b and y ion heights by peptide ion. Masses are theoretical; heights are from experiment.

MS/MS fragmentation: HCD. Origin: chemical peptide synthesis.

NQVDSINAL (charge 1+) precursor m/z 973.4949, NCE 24
mz 243.109 intensity 320 b2
mz 317.182 intensity 62 y3
mz 342.177 intensity 283 b3
mz 430.266 intensity 24 y4
mz 457.204 intensity 341 b4
mz 517.298 intensity 61 y5
mz 544.236 intensity 380 b5
mz 632.325 intensity 144 y6
mz 657.320 intensity 420 b6
mz 731.393 intensity 180 y7
mz 771.363 intensity 334 b7
mz 842.400 intensity 1000 b8
mz 859.452 intensity 31 y8

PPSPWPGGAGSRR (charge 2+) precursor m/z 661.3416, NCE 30
mz 175.119 intensity 212 y1
mz 195.113 intensity 26 b2
mz 282.145 intensity 60 b3
mz 379.198 intensity 12 b4
mz 379.207 intensity 12 y8(2+)
mz 520.773 intensity 49 y10(2+)
mz 564.289 intensity 91 y11(2+)
mz 565.277 intensity 36 b5
mz 612.815 intensity 143 y12(2+)
mz 662.330 intensity 1000 b6
mz 757.406 intensity 58 y8
mz 1040.538 intensity 23 y10
mz 1127.570 intensity 13 y11
mz 1147.564 intensity 84 b12

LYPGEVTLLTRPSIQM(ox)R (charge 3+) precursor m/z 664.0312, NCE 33
mz 175.119 intensity 178 y1
mz 277.155 intensity 144 b2
mz 374.207 intensity 37 b3
mz 452.245 intensity 19 y7(2+)
mz 502.769 intensity 54 y8(2+)
mz 559.311 intensity 146 y9(2+)
mz 615.853 intensity 120 y10(2+)
mz 666.377 intensity 498 y11(2+)
mz 715.911 intensity 285 y12(2+)
mz 747.382 intensity 94 y6
mz 780.432 intensity 289 y13(2+)
mz 808.943 intensity 984 y14(2+)
mz 857.469 intensity 1000 y15(2+)
mz 939.001 intensity 15 y16(2+)